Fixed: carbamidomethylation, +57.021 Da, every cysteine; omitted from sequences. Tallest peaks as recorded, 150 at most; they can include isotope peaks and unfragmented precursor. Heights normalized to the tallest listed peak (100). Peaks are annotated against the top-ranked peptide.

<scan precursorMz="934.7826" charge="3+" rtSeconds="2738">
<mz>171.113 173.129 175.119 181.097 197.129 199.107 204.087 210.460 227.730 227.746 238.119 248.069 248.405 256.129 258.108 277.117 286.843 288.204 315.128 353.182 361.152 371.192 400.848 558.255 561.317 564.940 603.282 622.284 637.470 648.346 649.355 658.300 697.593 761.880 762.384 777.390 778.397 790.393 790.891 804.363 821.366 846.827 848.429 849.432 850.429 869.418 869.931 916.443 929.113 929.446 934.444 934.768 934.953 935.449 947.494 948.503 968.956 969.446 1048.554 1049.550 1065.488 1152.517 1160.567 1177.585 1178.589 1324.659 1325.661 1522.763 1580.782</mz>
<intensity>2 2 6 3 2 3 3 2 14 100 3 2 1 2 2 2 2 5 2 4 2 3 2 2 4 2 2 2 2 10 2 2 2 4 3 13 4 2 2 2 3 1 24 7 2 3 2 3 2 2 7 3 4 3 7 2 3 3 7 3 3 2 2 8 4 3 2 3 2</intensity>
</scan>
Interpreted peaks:
| m/z | ion |
|---|---|
| 171.113 | internal VA |
| 175.119 | y1 |
| 181.097 | internal PT-18 |
| 199.107 | internal PT |
| 238.119 | internal GPT-18 |
| 248.069 | internal SC |
| 256.129 | internal GPT |
| 258.108 | internal QE |
| 277.117 | internal FE |
| 288.204 | y2 |
| 315.128 | internal QEG |
| 353.182 | b3-18 |
| 361.152 | internal SCL |
| 371.192 | b3 |
| 561.317 | y4 |
| 648.346 | y5 |
| 649.355 | y5+i |
| 658.300 | b6 |
| 761.880 | y13^2 |
| 762.384 | y13^2+i |
| 777.390 | y6 |
| 778.397 | y6+i |
| 790.393 | y14^2 |
| 790.891 | y14^2+i |
| 821.366 | b7 |
| 848.429 | y7 |
| 849.432 | y7+i |
| 850.429 | y7+2i |
| 869.418 | y16^2 |
| 916.443 | b8-18 |
| 929.113 | parent-17^3 |
| 929.446 | parent-17^3+i |
| 947.494 | y8 |
| 948.503 | y8+i |
| 1048.554 | y9 |
| 1049.550 | y9+i |
| 1065.488 | b9 |
| 1152.517 | b10 |
| 1160.567 | y10-17 |
| 1177.585 | y10 |
| 1178.589 | y10+i |
| 1324.659 | y11 |
| 1325.661 | y11+i |
| 1522.763 | y13 |
Sequences that fit:
1. ELQEGTYIMSAGPTFETVAESCLLR - 99%
Molecular formula: C121H192N30O42S2
Precursor mass error: +0.3 ppm
Explained intensity: 51%
Cleavages seen: 17 of 24
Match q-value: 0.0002
Measured neutral mass: 2801.326 Da

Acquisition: Digestion of the proteins employed trypsin. Fragmentation technique: HCD.